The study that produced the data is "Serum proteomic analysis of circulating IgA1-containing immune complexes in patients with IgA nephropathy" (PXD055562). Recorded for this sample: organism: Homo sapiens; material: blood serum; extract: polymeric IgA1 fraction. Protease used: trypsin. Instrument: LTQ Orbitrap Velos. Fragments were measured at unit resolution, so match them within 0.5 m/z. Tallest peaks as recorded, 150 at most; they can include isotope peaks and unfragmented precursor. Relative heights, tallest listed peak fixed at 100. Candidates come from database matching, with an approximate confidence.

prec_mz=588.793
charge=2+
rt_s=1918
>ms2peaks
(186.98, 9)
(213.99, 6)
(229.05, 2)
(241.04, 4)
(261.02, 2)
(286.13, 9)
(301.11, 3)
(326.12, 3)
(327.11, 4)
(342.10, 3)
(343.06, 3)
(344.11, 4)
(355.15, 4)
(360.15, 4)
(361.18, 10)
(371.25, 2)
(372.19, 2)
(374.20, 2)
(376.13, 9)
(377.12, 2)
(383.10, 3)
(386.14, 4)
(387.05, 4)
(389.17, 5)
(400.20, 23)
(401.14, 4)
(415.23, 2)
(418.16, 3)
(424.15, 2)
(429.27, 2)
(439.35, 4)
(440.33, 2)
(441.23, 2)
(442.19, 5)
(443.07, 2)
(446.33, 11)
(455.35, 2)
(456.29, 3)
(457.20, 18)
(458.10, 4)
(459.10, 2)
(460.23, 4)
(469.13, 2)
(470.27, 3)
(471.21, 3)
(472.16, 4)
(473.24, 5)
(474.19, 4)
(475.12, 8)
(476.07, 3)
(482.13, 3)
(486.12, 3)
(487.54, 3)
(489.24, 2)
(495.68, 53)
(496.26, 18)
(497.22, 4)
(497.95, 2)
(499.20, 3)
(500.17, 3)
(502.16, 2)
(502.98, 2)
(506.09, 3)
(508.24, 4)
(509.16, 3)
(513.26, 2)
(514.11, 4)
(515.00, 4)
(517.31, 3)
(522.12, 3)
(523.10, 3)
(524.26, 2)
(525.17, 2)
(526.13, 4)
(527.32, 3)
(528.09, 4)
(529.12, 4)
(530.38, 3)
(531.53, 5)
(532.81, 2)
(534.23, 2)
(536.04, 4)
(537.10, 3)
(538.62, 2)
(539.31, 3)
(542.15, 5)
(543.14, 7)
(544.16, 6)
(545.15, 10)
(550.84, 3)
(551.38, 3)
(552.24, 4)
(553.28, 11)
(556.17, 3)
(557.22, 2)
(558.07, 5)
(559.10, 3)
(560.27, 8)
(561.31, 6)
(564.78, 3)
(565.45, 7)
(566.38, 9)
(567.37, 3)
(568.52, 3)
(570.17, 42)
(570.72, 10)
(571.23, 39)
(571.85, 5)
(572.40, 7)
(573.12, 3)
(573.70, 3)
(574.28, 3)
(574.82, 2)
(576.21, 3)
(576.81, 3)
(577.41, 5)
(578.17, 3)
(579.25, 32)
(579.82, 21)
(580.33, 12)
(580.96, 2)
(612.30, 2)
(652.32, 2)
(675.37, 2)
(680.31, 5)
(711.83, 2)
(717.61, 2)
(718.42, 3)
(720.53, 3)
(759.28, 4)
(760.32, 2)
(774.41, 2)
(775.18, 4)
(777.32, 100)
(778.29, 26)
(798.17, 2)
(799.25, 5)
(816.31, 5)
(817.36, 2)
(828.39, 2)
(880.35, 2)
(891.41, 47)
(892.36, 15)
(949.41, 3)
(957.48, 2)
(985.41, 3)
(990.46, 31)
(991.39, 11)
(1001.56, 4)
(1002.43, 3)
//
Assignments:
361.18 → y2 +WR
508.24 → y3 +F
680.31 → y5 +DG
777.32 → y6 +P
891.41 → y7 +N
446.33 → y7++
990.46 → y8 +V
495.68 → y8++
545.15 → y9++ +V
186.98 → b2 +SV
286.13 → b3 +V
400.20 → b4 +N
612.30 → b6 +PD
816.31 → b8 +GF
652.32 → b7-NH3
985.41 → b9-NH3
372.19 → a4
579.82 → prec-H2O++
401.14 → b4 isotope
778.29 → y6 isotope
817.36 → b8 isotope
892.36 → y7 isotope
991.39 → y8 isotope
Potential peptides:
  SVVNPDGFWR	high
PTMs: none; Formula: C54H77N15O15; Explained intensity: 41%; Cleavages seen: 8 of 9; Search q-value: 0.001; Peptide ends: one end was not made by the enzyme